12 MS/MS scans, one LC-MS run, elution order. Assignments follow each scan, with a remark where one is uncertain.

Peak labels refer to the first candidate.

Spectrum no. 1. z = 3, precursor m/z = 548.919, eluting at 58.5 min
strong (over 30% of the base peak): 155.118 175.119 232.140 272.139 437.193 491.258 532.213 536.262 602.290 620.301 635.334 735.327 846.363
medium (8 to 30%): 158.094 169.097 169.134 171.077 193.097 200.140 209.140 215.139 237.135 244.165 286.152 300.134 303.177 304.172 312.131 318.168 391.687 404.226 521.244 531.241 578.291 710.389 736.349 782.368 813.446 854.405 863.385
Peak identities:
175.119 → y1 +R
303.177 → y2 +Q
404.226 → y3 +T
491.258 → y4 +S
620.301 → y5 +E
735.327 → y6 +D
863.385 → y7 +Q
300.134 → b2 +[+26.0157]-SW
437.193 → b3 +H
536.262 → b4 +V
635.334 → b5 +V
318.168 → b5++
782.368 → b6 +M[+15.9949]
391.687 → b6++
158.094 → y1-NH3
286.152 → y2-NH3
602.290 → y5-H2O
846.363 → y7-NH3
272.139 → a2
209.140 → internal-HV-CO
237.135 → internal-HV
What it could be:
* [+26.0157]-SWHVVM[+15.9949]QDESTQR (0.90)
Share of listed intensity explained: 67%
Cleavages seen: 11 of 12

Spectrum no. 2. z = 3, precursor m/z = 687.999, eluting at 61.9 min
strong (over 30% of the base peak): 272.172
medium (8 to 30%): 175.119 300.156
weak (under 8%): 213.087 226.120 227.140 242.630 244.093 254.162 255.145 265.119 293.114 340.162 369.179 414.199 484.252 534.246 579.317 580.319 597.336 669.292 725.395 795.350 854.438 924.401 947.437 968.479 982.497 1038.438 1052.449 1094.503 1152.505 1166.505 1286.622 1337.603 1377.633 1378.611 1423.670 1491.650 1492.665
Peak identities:
175.119 → y1 +R
272.172 → y2 +P
484.252 → y4 +PD
242.630 → y4++
597.336 → y5 +L
725.395 → y6 +Q
854.438 → y7 +E
968.479 → y8 +N
1286.622 → y11 +GNF
1423.670 → y12 +H
300.156 → b2 +[+57.0215]-LE
414.199 → b3 +N
947.437 → b8
1094.503 → b9 +F
669.292 → b11++ +NE
254.162 → y2-H2O
255.145 → y2-NH3
213.087 → internal-PD
226.120 → internal-PQ
244.093 → internal-EN
340.162 → internal-NPQ
534.246 → internal-PQHGN
What it could be:
* [+57.0215]-LENPQHGNFNEQLPDPR (0.70)
* something else (0.30)

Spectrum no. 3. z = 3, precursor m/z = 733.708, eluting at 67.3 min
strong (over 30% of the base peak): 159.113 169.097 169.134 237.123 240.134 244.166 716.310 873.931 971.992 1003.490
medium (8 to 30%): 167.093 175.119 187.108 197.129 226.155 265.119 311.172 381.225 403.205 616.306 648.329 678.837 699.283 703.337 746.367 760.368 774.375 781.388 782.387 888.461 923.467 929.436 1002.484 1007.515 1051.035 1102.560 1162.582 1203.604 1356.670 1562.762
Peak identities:
244.166 → y2 +PK
381.225 → y3 +H
187.108 → b2 +VS
226.155 → y2-H2O
169.097 → b2-H2O
240.134 → b3-H2O
159.113 → a2
311.172 → internal-PVN
What it could be:
* VSAPVNLYH[+57.0215]SHDAWLAHPK (0.15)
* VSAPVNLYHSH[+57.0215]DAWLAHPK (0.15)
* something else (0.70)
Positional isomers that this scan does not fully resolve.

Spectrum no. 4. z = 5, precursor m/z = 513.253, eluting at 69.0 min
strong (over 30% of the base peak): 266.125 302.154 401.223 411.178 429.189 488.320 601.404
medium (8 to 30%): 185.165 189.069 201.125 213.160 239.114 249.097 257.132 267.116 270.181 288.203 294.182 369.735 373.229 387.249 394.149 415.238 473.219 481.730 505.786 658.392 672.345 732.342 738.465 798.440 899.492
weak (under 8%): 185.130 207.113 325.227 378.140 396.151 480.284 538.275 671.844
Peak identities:
288.203 → y2 +LR
488.320 → y4 +TV
601.404 → y5 +L
738.465 → y6 +H
369.735 → y6++
671.844 → y12++
266.125 → b2 +HQ
429.189 → b3 +Y
249.097 → b2-NH3
411.178 → b3-H2O
378.140 → internal-EEH-H2O
396.151 → internal-EEH
672.345 → y12++ iso1
What it could be:
* HQYPVEEHTVATD[-18.0106]DGYHLTVLR (0.15)
* HQYPVEEHTVATDD[-18.0106]GYHLTVLR (0.10)
* HQYPVEEHTVAT[-18.0106]DDGYHLTVLR (0.10)
* something else (0.65)
Positional isomers that this scan does not fully resolve.

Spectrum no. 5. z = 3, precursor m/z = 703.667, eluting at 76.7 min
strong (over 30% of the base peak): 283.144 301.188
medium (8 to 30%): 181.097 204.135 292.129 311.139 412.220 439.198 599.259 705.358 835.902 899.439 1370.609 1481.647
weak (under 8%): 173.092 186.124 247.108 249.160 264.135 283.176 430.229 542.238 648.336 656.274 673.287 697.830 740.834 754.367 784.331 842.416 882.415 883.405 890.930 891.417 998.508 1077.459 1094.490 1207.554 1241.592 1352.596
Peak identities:
204.135 → y2 +GK
301.188 → y3 +P
430.229 → y4 +E
648.336 → y6 +AF
705.358 → y7 +G
842.416 → y8 +H
899.439 → y9 +G
998.508 → y10 +V
1241.592 → y12 +DQ
697.830 → y13++ +H[+15.9949]
754.367 → y14++ +I
835.902 → y15++ +Y
311.139 → b2 +FY
439.198 → b3 +Q
186.124 → y2-H2O
283.176 → y3-H2O
412.220 → y4-H2O
882.415 → y9-NH3
890.930 → y16-H2O++
891.417 → y16-NH3++
283.144 → a2
264.135 → internal-YQ-CO
292.129 → internal-YQ
What it could be:
* FYQYIH[+15.9949]DQVGHGAFEPGK (0.90)
Share of listed intensity explained: 76%
Cleavages seen: 13 of 17
Protein: Egg-specific protein (693022, Q17219)

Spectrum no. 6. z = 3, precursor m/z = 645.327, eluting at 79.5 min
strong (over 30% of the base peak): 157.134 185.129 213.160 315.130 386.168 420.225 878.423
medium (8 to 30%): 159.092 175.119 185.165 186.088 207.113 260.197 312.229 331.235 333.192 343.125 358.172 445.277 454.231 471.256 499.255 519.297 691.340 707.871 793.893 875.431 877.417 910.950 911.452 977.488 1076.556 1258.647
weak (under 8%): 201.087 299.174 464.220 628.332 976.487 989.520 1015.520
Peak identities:
333.192 → y2 +WK
420.225 → y3 +S
519.297 → y4 +V
1015.520 → y8
1258.647 → y10 +DK
707.871 → y12++ +GV
793.893 → y14++ +GD
875.431 → y15++ +Y
910.950 → y16++ +A
185.129 → b2 +IA
499.255 → y8-H2O++
157.134 → a2
159.092 → immonium W
911.452 → y16++ iso1
What it could be:
* IAYGDGVDKH[+15.9949]TELVSWK (0.70)
* something else (0.30)

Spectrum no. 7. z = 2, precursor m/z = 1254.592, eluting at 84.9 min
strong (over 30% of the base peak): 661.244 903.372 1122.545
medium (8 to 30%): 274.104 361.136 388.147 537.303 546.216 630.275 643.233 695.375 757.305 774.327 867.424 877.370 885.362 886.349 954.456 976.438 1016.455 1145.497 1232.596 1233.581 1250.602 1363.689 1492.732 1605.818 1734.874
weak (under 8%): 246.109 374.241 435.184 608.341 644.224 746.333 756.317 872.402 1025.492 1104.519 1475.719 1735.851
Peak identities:
374.241 → y3 +QVK
537.303 → y4 +Y
608.341 → y5 +A
695.375 → y6 +S
867.424 → y8 +GD
954.456 → y9 +S
1025.492 → y10 +A
1122.545 → y11 +P
1250.602 → y12 +Q
1363.689 → y13 +I
1492.732 → y14 +E
1605.818 → y15 +I
274.104 → b2 +[+57.0215]-SE
361.136 → b3 +S
546.216 → b5 +GQ
661.244 → b6 +D
774.327 → b7 +L
903.372 → b8 +E
1016.455 → b9 +I
1145.497 → b10 +E
1232.596 → y12-H2O
1233.581 → y12-NH3
643.233 → b6-H2O
644.224 → b6-NH3
756.317 → b7-H2O
757.305 → b7-NH3
885.362 → b8-H2O
886.349 → b8-NH3
246.109 → a2
746.333 → a7
388.147 → internal-SGQD
What it could be:
* [+57.0215]-SESGQDLEIEIQPASGDSAYQVK (0.70)
* something else (0.30)

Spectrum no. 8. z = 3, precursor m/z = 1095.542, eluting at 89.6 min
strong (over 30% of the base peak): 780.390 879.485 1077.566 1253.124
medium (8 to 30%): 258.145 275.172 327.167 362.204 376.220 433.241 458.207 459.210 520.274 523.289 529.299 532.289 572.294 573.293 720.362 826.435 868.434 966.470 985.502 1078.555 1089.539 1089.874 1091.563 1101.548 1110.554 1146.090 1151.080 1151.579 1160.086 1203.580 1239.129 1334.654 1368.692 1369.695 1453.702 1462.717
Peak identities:
275.172 → y2 +QK
362.204 → y3 +S
433.241 → y4 +A
520.274 → y5 +S
780.390 → y7 +PY
966.470 → y8 +W
1203.580 → y20++
532.289 → b4
879.485 → b7 +PLH
1091.563 → b9 +PD
1334.654 → b11 +QD
1462.717 → b12 +Q
985.502 → b16++
1110.554 → b18++ +YS
1160.086 → b19++ +V
1253.124 → b20++ +W
258.145 → y2-NH3
1101.548 → b18-H2O++
1151.080 → b19-H2O++
1151.579 → b19-NH3++
1453.702 → b24-NH3++
1089.539 → precursor-H2O+++
1089.874 → precursor-NH3+++
What it could be:
* FRVEPLHPDQDQTLVH[+57.0215]YSVWPYSASQK (0.70)
* something else (0.30)

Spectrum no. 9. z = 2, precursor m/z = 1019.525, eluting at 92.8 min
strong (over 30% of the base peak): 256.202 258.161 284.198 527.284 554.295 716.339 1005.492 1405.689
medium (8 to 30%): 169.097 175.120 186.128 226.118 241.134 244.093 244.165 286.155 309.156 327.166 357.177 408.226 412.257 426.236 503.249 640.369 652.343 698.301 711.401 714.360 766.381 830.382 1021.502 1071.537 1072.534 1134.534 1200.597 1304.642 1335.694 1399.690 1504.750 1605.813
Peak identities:
244.165 → y2 +PK
716.339 → y6
830.382 → y7 +N
1071.537 → y9 +LQ
284.198 → b2 +[+57.0215]-IL
412.257 → b3 +Q
527.284 → b4 +D
640.369 → b5 +I
711.401 → b6 +A
652.343 → y6-CH4SO
766.381 → y7-CH4SO
256.202 → a2
357.177 → internal-LQD
1072.534 → y9 iso1
What it could be:
* [+57.0215]-ILQDIAQQLQNPNNM[+15.9949]PK (0.70)
* something else (0.30)

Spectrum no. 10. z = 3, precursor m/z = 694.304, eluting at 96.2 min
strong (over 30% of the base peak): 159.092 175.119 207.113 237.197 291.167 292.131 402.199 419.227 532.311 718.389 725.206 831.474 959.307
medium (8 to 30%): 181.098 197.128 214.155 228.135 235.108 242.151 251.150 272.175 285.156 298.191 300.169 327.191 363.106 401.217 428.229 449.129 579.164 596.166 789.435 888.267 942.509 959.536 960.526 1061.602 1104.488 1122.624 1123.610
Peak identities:
291.167 → y3 +GSK
419.227 → y4 +Q
532.311 → y5 +L
718.389 → y6 +W
831.474 → y7 +L
959.536 → y8 +Q
449.129 → b3 +[+43.0058]-MNC[+57.0215]
596.166 → b4 +M[+15.9949]
725.206 → b5 +E
888.267 → b6 +Y
959.307 → b7 +A
401.217 → y4-H2O
402.199 → y4-NH3
942.509 → y8-NH3
207.113 → internal-YA-CO
214.155 → internal-QL-CO
235.108 → internal-YA
242.151 → internal-QL
272.175 → internal-LW-CO
292.131 → internal-YQ
300.169 → internal-LW
428.229 → internal-QLW
159.092 → immonium W
What it could be:
* [+43.0058]-MNC[+57.0215]M[+15.9949]EYAYQLWLQGSK (0.85)
* something else (0.15)
Share of listed intensity explained: 71%
Cleavages seen: 11 of 15

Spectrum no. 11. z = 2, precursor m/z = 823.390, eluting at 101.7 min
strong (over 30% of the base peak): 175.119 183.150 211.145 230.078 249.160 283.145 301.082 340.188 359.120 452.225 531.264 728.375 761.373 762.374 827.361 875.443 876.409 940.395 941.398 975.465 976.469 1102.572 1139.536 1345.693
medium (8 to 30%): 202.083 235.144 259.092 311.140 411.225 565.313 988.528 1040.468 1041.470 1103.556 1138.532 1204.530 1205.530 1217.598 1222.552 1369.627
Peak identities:
175.119 → y1 +R
452.225 → y3 +YN
565.313 → y4 +I
728.375 → y5 +Y
875.443 → y6 +F
988.528 → y7 +L
1102.572 → y8 +N
1217.598 → y9 +D
1345.693 → y10 +K
301.082 → b2 +YD[+21.9819]
What it could be:
* YDKDNLFYIYNR, carrying a sodium ion in place of a proton (+21.982 Da) at an undetermined site (0.90)

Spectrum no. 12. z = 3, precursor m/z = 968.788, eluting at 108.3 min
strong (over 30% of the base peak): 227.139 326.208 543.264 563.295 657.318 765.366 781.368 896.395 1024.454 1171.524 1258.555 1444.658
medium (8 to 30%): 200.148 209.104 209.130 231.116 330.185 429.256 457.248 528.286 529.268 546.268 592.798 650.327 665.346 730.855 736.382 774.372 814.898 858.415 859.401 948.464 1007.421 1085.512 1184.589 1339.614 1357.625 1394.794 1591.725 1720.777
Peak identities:
563.295 → y4
650.327 → y5 +S
781.368 → y6 +M
896.395 → y7 +D
1024.454 → y8 +Q
1171.524 → y9 +F
1258.555 → y10 +S
1357.625 → y11 +V
1444.658 → y12 +S
1591.725 → y13 +F
1720.777 → y14 +E
1339.614 → y23++
227.139 → b2 +[+42.0106]-AI
326.208 → b3 +V
457.248 → b4 +M
528.286 → b5 +A
665.346 → b6 +H
736.382 → b7 +A
948.464 → b9 +PD
543.264 → b10++ +H
1184.589 → b11 +V
592.798 → b11++
657.318 → b12++ +E
730.855 → b13++ +F
774.372 → b14++ +S
546.268 → y4-NH3
1007.421 → y8-NH3
209.130 → b2-H2O
765.366 → b14-H2O++
814.898 → b15-H2O++
858.415 → b16-H2O++
429.256 → a4
209.104 → internal-AH
231.116 → internal-VM
What it could be:
* [+42.0106]-AIVMAHAPDHVEFSVSFQDMSPQYR (0.90)
Share of listed intensity explained: 91%
Cleavages seen: 19 of 24

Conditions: Sampled organism(s): Bombyx mori. Conditions of this sample: material: whole animal; time: egg, freshly laid (white); stage: egg. Digestion: trypsin. Recorded with HCD fragmentation (instrument: Orbitrap Exploris 480).